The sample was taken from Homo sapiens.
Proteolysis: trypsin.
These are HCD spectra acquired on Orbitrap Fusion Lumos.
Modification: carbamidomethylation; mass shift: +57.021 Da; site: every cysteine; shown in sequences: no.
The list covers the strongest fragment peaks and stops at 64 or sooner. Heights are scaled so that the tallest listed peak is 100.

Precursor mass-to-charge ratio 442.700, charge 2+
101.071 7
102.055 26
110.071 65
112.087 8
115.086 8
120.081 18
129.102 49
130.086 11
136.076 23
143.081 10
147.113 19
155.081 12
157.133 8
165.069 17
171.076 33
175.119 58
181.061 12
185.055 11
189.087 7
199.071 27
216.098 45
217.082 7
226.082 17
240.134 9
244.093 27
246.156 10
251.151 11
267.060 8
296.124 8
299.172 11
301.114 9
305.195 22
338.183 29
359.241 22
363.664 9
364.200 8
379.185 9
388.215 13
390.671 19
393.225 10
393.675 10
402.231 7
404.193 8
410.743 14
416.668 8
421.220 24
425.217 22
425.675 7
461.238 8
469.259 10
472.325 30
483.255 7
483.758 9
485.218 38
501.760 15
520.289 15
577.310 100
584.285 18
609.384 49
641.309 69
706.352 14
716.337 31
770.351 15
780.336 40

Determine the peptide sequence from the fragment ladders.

The precursor is at m/z 442.700, its charge is 2+, and its neutral mass is 883.385 Da.

y series read C-terminus first; origin at water plus a proton (19.018):
y1 175.119: +156.101 = R
y2 338.183: +163.064 = Y
y3 485.218: +147.035 = M(+15.99)
y4 584.285: +99.067 = V
y5 641.309: +57.024 = G
y6 770.351: +129.042 = E
Remaining mass between the last y ion and MH+: 114.04 = N

b series read N-terminus first; origin at a proton (1.007):
b2 244.093: +243.086 = possibly D + Q, or E + N, or G + W (order not shown)
b3 301.114: +57.021 = G

Peptide match NEGVM[Oxidation]YR; calc. mass 883.386 Da.

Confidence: confident, 99%
Ion assignments: y1 at 175.119, y2 at 338.183, y3 at 485.218, y4 at 584.285, y5 at 641.309, y6 at 770.351, b2 at 244.093, b3 at 301.114, y3-CH4SO at 421.220, y4-CH4SO at 520.289, y5-CH4SO at 577.310, y6-CH4SO at 706.352, b2-H2O at 226.082, a2 at 216.098, imm. E at 102.055, imm. R-NH3 at 112.087, imm. Y at 136.076